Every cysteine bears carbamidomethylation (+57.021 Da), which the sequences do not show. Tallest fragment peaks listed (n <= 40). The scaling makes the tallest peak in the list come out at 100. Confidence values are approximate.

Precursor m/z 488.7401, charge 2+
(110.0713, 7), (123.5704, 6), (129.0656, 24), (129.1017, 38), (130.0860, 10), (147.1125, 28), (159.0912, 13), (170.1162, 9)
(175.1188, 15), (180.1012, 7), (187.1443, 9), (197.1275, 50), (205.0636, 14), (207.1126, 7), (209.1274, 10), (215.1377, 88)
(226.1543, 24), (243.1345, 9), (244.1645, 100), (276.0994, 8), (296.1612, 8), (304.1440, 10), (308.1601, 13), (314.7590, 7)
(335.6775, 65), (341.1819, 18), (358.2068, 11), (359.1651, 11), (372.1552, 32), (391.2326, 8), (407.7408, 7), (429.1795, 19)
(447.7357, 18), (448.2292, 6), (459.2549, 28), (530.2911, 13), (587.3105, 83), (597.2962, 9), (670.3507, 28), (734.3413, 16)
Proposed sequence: EIM(ox)GATNPK (confidence 0.99)
Mods: oxidation on M3; Formula: C40H69N11O15S; Calculated mass: 975.4695 Da; Precursor mass error: -4.0 ppm; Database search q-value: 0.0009; Stretches of unproven order: E1-I2
Annotation:
y1+ 147.11
y2+ 244.16
y3+ 358.21
y4+ 459.25
y5+ 530.29
y6+ 587.31
y7+ 734.34
b2+ 243.13
y1-H2O+ 129.10
y1-NH3+ 130.09
y2-H2O+ 226.15
y3-NH3+ 341.18
y7-CH4SO+ 670.35
y7-NH3++ 359.17
b3-H2O+ 372.16
b4-H2O+ 429.18
a2+ 215.14
internal GA 129.07
internal M(ox)G 205.06
internal M(ox)GA 276.10

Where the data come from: Cleaved with trypsin. MS2 spectra: HCD, acquired on Q Exactive.